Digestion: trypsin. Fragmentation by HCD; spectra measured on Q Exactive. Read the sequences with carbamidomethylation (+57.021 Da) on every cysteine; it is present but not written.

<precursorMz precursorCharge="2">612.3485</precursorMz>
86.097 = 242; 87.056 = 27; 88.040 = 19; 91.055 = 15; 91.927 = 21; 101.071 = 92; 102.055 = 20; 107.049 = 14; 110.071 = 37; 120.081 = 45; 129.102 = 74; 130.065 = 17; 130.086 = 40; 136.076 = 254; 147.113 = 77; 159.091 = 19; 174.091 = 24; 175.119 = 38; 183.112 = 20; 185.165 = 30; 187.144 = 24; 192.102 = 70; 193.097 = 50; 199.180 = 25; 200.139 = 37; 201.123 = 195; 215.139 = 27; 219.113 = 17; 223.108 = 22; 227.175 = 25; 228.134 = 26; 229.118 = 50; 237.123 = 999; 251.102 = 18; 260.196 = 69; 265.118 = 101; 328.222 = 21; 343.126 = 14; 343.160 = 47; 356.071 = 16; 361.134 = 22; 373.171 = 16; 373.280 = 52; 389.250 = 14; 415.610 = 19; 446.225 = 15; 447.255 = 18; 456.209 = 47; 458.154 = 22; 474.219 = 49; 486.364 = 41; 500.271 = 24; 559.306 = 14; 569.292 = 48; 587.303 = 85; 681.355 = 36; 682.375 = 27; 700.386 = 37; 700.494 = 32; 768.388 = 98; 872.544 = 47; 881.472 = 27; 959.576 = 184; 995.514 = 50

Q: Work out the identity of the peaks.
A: 147.11 y1, 260.20 y2, 373.28 y3, 486.36 y4, 700.49 y6, 872.54 y8, 959.58 y9, 265.12 b2, 129.10 y1-H2O, 130.09 y1-NH3, 237.12 a2, 187.14 int. TL-CO, 199.18 int. LL-CO, 215.14 int. TL, 223.11 int. YS-CO, 227.18 int. LL, 251.10 int. YS, 328.22 int. TLL, 361.13 int. SGDT, 86.10 Imm-L/I, 88.04 Imm-D, 136.08 Imm-Y

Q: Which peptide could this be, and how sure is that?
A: TYSGDTLLILK [0.99]

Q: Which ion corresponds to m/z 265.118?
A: For m/z 265.118, the assignment is b2: the first 2 residues (TY), charge 1+.

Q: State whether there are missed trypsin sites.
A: The peptide contains none.